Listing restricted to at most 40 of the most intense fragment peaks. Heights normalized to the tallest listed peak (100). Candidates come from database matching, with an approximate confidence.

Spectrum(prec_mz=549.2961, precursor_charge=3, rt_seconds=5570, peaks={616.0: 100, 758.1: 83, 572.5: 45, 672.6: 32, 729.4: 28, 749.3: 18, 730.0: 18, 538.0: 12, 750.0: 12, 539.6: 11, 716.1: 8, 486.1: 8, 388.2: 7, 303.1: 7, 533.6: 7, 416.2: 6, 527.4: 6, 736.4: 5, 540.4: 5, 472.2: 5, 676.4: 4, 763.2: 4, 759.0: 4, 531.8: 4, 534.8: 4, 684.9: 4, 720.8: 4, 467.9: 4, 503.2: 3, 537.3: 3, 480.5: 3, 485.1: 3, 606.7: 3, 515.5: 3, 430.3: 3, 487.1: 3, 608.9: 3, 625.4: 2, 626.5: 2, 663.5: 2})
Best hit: MGNLSPLTGSSGQIRK
Reliability: 0.90
Modified residues: none
Error: +2.9 ppm
Explained intensity: 64%
Backbone bonds with an ion: 3 of 15
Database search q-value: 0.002
Protein match: Peroxidase (KIW84_034001, A0A9D5B4K6)
Measured neutral mass: 1644.866 Da
Order not fixed by the main ion series: N3-S5, P6-K16
Assigned peaks:
y12²⁺ or b13²⁺	616.0
y15²⁺	758.1
y11²⁺	572.5
y13²⁺ or b14²⁺	672.6
y14²⁺	729.4
y15-H2O²⁺ or y15-NH3²⁺	749.3
b5	503.2
b5-H2O	485.1

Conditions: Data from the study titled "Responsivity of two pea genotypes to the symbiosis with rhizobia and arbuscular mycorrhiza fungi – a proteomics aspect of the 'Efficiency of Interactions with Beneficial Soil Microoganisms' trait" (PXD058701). The sample material stems from Lathyrus oleraceus. Sample details: strain: k-8274 (cv. Vendevil, highly responsive); material: root; treatment: Rhizobium leguminosarum bv. viciae RCAM 1026 + arbuscular mycorrhizal fungi; time: 4 weeks growth; medium: non-sterile soil. The peptides come from proteins digested with trypsin. Instrument and fragmentation method: LTQ Orbitrap, CID. Fragment tolerance: 0.5 m/z.